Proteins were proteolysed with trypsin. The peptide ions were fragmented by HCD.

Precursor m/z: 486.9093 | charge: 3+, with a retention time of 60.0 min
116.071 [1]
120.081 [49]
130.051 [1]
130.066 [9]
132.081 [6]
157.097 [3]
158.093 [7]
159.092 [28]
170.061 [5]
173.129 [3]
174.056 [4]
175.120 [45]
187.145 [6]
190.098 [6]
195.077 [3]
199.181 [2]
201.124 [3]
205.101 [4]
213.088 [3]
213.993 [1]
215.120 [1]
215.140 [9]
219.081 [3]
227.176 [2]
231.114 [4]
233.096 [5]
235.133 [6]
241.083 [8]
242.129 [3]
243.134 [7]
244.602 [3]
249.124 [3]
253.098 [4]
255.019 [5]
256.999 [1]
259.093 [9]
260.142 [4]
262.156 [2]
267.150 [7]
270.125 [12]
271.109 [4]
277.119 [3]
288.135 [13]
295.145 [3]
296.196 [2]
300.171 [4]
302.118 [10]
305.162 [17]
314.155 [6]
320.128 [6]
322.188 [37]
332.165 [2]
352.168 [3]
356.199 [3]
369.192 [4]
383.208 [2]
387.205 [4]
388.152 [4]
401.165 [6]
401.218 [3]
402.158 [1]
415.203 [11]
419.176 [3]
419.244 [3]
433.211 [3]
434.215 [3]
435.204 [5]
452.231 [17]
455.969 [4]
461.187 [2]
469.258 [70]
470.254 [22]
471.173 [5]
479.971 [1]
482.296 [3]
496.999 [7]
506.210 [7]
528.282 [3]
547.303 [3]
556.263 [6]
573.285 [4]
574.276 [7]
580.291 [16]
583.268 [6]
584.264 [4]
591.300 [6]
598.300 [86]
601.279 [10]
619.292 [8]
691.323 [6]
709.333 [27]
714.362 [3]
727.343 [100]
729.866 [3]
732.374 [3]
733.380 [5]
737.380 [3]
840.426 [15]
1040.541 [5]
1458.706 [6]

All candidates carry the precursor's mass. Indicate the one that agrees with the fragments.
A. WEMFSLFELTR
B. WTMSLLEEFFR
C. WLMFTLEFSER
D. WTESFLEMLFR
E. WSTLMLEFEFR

Answer: B
Tally of matched b and y ions: 1 for A, 13 for B, 2 for C, 3 for D and 7 for E.

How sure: confident
Identified fragments:
175.120,y1+
322.188,y2+
469.258,y3+
235.133,y3++
598.300,y4+
727.343,y5+
840.426,y6+
1040.541,y8+
288.135,b2+
419.176,b3+
506.210,b4+
619.292,b5+
732.374,b6+
158.093,y1-NH3+
305.162,y2-NH3+
452.231,y3-NH3+
580.291,y4-H2O+
709.333,y5-H2O+
270.125,b2-H2O+
401.165,b3-H2O+
601.279,b5-H2O+
714.362,b6-H2O+
260.142,a2+
591.300,a5+
1458.706,prec+
173.129,internal SL-CO
199.181,internal LL-CO
201.124,internal SL
205.101,internal TM-CO
215.140,internal LE-CO
219.081,internal MS
227.176,internal LL
233.096,internal TM
241.083,internal EE-H2O
243.134,internal LE
249.124,internal EF-CO
259.093,internal EE
267.150,internal FF-CO
277.119,internal EF
295.145,internal FF
302.118,internal TMS-H2O
314.155,internal MSL-H2O
320.128,internal TMS
332.165,internal MSL
433.211,internal TMSL
120.081,immonium F
159.092,immonium W